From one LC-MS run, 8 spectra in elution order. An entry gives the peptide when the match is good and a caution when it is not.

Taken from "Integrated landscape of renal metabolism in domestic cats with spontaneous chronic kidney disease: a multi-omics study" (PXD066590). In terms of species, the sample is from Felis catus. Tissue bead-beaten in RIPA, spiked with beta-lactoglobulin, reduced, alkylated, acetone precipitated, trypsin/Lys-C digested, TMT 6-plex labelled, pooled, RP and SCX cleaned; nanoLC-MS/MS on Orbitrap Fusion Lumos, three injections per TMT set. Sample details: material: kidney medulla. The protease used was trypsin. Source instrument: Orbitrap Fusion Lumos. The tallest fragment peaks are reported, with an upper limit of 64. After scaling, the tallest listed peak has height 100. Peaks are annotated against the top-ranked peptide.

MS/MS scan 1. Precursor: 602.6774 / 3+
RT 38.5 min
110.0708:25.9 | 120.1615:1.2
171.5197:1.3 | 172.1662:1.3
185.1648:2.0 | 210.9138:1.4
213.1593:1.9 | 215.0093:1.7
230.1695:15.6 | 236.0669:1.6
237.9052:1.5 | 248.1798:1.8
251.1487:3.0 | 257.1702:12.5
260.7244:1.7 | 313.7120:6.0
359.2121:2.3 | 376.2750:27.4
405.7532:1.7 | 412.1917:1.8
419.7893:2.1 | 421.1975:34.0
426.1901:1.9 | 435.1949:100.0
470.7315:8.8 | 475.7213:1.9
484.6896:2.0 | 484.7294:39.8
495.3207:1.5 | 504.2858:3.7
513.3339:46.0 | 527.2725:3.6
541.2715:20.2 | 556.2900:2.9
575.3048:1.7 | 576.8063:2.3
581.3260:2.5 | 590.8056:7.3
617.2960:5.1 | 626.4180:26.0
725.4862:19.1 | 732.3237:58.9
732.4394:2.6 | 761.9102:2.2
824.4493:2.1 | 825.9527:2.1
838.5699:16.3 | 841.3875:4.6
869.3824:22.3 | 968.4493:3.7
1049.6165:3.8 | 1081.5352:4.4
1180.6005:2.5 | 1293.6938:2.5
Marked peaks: y1 at 376.2750, y2 at 513.3339, y2^2+ at 257.1702, y3 at 626.4180, y3^2+ at 313.7120, y4 at 725.4862, y5 at 838.5699, y5^2+ at 419.7893, b1 at 359.2121, b3 at 617.2960, b4 at 732.3237, b5 at 869.3824, b5^2+ at 435.1949, b6 at 968.4493, b6^2+ at 484.7294, b7 at 1081.5352, b7^2+ at 541.2715, b8 at 1180.6005, b8^2+ at 590.8056, b9 at 1293.6938, y2-18 at 495.3207, b5-18^2+ at 426.1901, b6-18^2+ at 475.7213, a5 at 841.3875, internal VL-28 at 185.1648, internal VL at 213.1593, internal LH at 251.1487, immonium H at 110.0708, cleaved tag at 230.1695
Putative peptide: [TMT6plex]-EEEDHVLVLHK[TMT6plex] (confident)
Protein's organism: Felis catus

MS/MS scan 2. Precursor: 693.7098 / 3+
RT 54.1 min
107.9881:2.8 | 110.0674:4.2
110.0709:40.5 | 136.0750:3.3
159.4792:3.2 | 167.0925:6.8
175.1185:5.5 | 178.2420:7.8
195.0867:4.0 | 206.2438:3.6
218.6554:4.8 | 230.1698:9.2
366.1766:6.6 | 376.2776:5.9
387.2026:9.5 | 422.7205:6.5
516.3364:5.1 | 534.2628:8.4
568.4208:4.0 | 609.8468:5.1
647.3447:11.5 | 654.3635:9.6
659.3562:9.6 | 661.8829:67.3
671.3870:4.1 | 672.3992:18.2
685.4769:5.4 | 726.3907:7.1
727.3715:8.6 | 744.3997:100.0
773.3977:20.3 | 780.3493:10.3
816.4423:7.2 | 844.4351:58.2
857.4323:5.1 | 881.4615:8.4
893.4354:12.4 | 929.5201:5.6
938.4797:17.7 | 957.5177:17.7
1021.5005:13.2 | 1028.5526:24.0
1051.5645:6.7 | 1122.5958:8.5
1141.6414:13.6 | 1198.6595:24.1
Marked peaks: y1 at 175.1185, y6 at 534.2628, y7 at 647.3447, y8 at 744.3997, y9 at 881.4615, y10 at 938.4797, y11 at 1051.5645, y12 at 1122.5958, b4 at 659.3562, b6 at 773.3977, b7 at 844.4351, b8 at 957.5177, b9 at 1028.5526, b10 at 1141.6414, b11 at 1198.6595, y8-18 at 726.3907, y8-17 at 727.3715, a3 at 516.3364, a7 at 816.4423, a8 at 929.5201, internal GH-28 at 167.0925, internal GH at 195.0867, immonium H at 110.0709, cleaved tag at 230.1698
Putative peptide: [TMT6plex]-TNVN[Deamidated]GGAIALGHPLGGSGTR (fairly confident); [TMT6plex]-TN[Deamidated]VNGGAIALGHPLGGSGTR (doubtful)
Protein's organism: Felis catus

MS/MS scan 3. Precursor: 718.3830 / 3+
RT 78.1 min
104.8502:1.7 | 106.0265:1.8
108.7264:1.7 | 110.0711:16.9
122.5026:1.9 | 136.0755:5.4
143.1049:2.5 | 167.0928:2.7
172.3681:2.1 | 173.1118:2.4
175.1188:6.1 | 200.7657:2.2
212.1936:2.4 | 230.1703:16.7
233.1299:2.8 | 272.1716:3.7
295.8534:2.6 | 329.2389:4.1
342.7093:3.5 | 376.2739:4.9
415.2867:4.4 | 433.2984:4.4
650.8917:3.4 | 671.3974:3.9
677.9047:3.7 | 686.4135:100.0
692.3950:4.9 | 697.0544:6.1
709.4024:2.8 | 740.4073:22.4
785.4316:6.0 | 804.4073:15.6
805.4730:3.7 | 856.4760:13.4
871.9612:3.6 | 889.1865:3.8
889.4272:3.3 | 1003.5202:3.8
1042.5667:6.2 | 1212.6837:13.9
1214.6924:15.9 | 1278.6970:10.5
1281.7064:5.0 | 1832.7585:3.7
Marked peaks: y1 at 175.1188, y8 at 804.4073, b1 at 329.2389, b4 at 671.3974, b6 at 785.4316, b7 at 856.4760, b9 at 1042.5667, b11 at 1212.6837, y8-64 at 740.4073, a2 at 415.2867, prec-64^3+ at 697.0544, immonium H at 110.0711, cleaved tag at 230.1703
Putative peptide: [TMT6plex]-VNIN[Deamidated]GGAVSLGHPIGM[Oxidation]SGAR (leaning); [TMT6plex]-VN[Deamidated]INGGAVSLGHPIGM[Oxidation]SGAR (doubtful)
Protein's organism: Felis catus

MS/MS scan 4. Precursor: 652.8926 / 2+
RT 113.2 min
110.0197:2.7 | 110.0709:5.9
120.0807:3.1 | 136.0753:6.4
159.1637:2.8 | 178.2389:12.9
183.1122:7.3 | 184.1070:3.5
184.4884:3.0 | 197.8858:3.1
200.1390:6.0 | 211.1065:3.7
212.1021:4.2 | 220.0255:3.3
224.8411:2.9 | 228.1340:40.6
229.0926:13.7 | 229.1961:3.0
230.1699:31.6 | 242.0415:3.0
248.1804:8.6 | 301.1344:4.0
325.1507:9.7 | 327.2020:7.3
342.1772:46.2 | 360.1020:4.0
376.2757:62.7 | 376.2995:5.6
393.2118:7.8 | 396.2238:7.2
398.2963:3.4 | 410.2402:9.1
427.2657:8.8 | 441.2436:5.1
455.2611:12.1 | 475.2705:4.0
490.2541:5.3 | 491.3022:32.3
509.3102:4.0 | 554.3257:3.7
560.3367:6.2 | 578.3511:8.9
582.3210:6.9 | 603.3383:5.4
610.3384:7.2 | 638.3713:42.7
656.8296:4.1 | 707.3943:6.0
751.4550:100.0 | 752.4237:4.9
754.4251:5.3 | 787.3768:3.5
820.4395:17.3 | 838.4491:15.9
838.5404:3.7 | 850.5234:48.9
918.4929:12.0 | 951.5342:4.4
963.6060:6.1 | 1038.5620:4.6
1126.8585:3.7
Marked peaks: y1 at 376.2757, y2 at 491.3022, y3 at 638.3713, y4 at 751.4550, y5 at 850.5234, y6 at 963.6060, b2 at 228.1340, b3 at 342.1772, b4 at 455.2611, b5 at 554.3257, b2-17 at 211.1065, b3-17 at 325.1507, a2 at 200.1390, a4 at 427.2657, internal NN at 229.0926, internal NLV at 327.2020, internal NNLV at 441.2436, immonium F at 120.0807, cleaved tag at 230.1699
Putative peptide: LNNLVLFDK[TMT6plex] (confident)

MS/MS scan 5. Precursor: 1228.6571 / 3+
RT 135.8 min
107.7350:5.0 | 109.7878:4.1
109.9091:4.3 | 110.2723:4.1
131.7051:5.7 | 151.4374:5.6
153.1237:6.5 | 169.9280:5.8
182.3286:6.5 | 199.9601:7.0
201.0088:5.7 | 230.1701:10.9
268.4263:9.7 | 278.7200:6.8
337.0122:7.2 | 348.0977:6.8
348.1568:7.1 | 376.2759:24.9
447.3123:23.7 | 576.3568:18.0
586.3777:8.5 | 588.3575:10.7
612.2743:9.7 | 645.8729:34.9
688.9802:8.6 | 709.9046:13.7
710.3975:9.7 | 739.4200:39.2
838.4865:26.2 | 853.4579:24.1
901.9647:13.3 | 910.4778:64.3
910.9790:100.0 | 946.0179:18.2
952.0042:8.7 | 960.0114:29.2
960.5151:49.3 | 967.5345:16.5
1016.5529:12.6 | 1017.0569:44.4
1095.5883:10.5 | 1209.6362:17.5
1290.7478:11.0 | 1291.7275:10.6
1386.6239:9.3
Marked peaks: y1 at 376.2759, y2 at 447.3123, y3 at 576.3568, y4 at 739.4200, y5 at 838.4865, y6 at 967.5345, y7 at 1095.5883, y8 at 1209.6362, b8^2+ at 588.3575, b9 at 1290.7478, b9^2+ at 645.8729, b10^2+ at 709.9046, b13^2+ at 853.4579, b14^2+ at 910.9790, b15^2+ at 960.5151, b16^2+ at 1017.0569, b14-18^2+ at 901.9647, b15-17^2+ at 952.0042, cleaved tag at 230.1701
Putative peptide: [TMT6plex]-LERPVTHIDQTGEN[Deamidated]VLVETLNQEVYEAK[TMT6plex] (tentative); [TMT6plex]-LERPVTHIDQTGENVLVETLNQEVYEAK[TMT6plex] as its M+1 isotope (doubtful); [TMT6plex]-LERPVTHIDQTGENVLVETLN[Deamidated]QEVYEAK[TMT6plex] (doubtful)
Protein's organism: Felis catus

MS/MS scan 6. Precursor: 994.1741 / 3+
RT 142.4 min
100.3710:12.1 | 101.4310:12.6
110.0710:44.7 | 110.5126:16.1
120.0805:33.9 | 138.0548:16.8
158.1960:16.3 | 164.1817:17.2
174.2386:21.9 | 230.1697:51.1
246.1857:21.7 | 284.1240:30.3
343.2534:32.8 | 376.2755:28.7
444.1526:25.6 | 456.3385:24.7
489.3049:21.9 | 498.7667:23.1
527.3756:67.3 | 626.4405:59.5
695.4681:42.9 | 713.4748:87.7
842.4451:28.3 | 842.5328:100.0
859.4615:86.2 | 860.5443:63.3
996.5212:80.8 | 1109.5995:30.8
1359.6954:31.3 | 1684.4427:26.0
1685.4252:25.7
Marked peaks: y7 at 859.4615, y8 at 996.5212, y8^2+ at 498.7667, y9 at 1109.5995, y11 at 1359.6954, b1 at 343.2534, b2 at 456.3385, b3 at 527.3756, b4 at 626.4405, b5 at 713.4748, b6 at 860.5443, y7-17 at 842.4451, b5-18 at 695.4681, b6-18 at 842.5328, immonium H at 110.0710, immonium F at 120.0805, cleaved tag at 230.1697
Putative peptide: [TMT6plex]-IIAVSFPASC[Carbamidomethyl]SEESYLHNLQEVTR as its M+1 isotope (fairly confident)
Protein's organism: Felis catus

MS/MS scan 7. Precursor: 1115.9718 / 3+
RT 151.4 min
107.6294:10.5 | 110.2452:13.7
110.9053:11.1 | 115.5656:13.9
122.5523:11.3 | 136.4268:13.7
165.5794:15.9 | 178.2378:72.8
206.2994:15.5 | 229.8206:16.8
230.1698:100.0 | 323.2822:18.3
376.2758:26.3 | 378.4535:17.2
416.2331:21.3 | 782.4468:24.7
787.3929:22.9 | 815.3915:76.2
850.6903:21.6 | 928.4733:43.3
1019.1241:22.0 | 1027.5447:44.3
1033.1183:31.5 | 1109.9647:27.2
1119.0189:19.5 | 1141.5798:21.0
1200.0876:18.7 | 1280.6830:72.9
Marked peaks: y1 at 376.2758, y4 at 782.4468, y9 at 1280.6830, b2 at 416.2331, b6 at 815.3915, b7 at 928.4733, b8 at 1027.5447, b10 at 1141.5798, b16^2+ at 1033.1183, a6 at 787.3929, prec-17^3+ at 1109.9647, cleaved tag at 230.1698
Putative peptide: [TMT6plex]-GEC[Carbamidomethyl]PAAIVGGLNLLLK[TMT6plex]PNTSVQFMK[TMT6plex] as its M+1 isotope (fairly confident)
Protein's organism: Felis catus

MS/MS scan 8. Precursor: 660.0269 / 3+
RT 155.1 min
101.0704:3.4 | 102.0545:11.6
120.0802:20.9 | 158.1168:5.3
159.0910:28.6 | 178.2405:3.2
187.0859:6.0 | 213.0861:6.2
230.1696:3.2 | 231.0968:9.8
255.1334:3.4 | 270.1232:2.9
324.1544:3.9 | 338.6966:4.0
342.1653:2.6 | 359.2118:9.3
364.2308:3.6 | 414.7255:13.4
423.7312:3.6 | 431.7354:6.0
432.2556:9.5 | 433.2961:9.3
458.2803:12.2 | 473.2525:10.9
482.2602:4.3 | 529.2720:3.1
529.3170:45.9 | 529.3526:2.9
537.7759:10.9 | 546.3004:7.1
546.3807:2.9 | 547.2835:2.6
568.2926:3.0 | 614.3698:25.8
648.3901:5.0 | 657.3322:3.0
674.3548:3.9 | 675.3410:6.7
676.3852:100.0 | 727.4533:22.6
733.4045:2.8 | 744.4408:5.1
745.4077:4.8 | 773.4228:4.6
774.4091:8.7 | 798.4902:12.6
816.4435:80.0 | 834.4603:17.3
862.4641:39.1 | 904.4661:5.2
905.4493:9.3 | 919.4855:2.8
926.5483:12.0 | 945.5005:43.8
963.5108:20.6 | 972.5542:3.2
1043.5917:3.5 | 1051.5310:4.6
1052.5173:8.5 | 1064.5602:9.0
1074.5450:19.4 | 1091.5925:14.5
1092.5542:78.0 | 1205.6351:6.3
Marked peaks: y4 at 432.2556, y5 at 547.2835, y6 at 675.3410, y7 at 774.4091, y8 at 905.4493, y9 at 1052.5173, b4 at 614.3698, b5 at 727.4533, b6 at 798.4902, b7 at 926.5483, y5-18 at 529.2720, y6-18 at 657.3322, immonium Q at 101.0704, immonium F at 120.0802, cleaved tag at 230.1696
Putative peptide: [TMT6plex]-IVGDLAQFMVQN[Deamidated]GLSR (tentative); [TMT6plex]-IVGDLAQFMVQ[Deamidated]NGLSR (doubtful)
Protein's organism: Felis catus